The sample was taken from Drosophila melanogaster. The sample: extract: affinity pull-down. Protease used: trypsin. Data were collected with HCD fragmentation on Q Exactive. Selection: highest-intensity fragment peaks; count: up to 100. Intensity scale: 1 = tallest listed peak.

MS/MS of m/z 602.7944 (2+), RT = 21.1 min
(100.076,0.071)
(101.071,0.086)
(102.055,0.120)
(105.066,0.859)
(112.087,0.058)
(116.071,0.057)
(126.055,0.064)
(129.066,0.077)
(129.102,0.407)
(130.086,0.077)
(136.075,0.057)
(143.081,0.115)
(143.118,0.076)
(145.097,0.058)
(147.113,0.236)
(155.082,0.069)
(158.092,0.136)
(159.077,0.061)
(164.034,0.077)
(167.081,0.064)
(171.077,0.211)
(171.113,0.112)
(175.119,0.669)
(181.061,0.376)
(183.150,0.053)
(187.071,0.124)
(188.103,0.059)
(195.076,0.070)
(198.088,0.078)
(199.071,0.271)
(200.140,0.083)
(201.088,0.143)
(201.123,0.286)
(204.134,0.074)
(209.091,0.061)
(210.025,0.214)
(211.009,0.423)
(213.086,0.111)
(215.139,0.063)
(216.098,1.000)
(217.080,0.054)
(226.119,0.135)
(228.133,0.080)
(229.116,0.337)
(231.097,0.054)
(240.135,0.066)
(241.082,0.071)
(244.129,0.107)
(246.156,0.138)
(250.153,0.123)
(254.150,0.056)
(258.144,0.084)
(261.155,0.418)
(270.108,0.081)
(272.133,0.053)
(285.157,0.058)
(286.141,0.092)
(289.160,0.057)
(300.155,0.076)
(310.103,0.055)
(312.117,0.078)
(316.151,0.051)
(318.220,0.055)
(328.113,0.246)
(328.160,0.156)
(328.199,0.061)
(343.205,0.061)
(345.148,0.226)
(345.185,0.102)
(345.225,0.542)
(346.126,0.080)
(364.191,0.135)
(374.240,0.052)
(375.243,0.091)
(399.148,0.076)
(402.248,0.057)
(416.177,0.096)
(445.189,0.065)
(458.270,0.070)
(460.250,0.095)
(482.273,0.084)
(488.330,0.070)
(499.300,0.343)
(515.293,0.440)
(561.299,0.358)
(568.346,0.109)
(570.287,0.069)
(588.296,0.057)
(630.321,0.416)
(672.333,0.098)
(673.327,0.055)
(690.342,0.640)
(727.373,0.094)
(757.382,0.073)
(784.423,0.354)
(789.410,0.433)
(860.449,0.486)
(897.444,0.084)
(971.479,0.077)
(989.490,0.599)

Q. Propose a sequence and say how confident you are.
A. SQEAVETDVAR [99%]

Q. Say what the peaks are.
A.
m/z 101.07: imm(Q)
m/z 102.06: imm(E)
m/z 112.09: imm(R-NH3)
m/z 158.09: y1-NH3
m/z 175.12: y1
m/z 188.10: a2
m/z 198.09: b2-H2O
m/z 199.07: b2-NH3
m/z 216.10: b2
m/z 246.16: y2
m/z 286.14: internal DVA
m/z 300.16: internal EAV
m/z 316.15: internal TDV
m/z 328.11: b3-NH3
m/z 328.20: y3-NH3
m/z 345.23: y3
m/z 346.13: internal ETD
m/z 399.15: b4-NH3
m/z 416.18: b4
m/z 445.19: internal VETD
m/z 460.25: y4
m/z 561.30: y5
m/z 672.33: y6-H2O
m/z 690.34: y6
m/z 789.41: y7
m/z 860.45: y8
m/z 971.48: y9-H2O
m/z 989.49: y9

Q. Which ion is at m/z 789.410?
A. The identity of the m/z 789.410 peak is y7: the last 7 residues (VETDVAR), charge 1+.